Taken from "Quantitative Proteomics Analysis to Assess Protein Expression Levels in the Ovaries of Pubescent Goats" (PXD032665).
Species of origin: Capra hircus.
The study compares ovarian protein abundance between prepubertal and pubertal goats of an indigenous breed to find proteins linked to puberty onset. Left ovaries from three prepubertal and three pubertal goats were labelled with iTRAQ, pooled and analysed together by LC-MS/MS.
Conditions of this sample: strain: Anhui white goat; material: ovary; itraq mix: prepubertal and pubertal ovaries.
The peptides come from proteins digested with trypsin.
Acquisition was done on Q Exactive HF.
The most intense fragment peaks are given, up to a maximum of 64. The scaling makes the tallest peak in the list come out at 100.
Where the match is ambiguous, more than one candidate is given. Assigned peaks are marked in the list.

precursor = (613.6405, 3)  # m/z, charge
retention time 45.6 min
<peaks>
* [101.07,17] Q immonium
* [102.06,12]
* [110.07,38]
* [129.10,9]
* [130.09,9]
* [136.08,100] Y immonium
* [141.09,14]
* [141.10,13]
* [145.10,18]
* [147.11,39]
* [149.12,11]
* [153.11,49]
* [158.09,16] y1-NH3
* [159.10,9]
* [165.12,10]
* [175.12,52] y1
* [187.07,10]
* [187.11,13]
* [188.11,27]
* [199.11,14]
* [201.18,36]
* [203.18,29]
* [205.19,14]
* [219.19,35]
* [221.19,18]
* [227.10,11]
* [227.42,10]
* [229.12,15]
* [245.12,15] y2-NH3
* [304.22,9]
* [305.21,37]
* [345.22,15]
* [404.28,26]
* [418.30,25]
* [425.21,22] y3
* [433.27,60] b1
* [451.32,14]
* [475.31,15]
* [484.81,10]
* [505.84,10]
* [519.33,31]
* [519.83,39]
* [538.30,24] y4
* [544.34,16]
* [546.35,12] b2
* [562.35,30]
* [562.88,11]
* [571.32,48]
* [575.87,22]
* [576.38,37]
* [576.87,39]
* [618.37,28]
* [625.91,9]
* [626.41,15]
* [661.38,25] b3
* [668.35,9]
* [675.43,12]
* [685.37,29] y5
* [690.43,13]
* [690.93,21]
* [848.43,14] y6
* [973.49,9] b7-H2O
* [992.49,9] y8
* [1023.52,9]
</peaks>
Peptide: [+304.2054]-QLDADGSYFLYSR 0.99
Calculated mass: 1837.9153 Da
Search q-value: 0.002
Neutral mass: 1837.900 Da
Peptide ends: one end was not made by the enzyme
Residues the ladder does not order: A4-D5, G6-S7, Y11-S12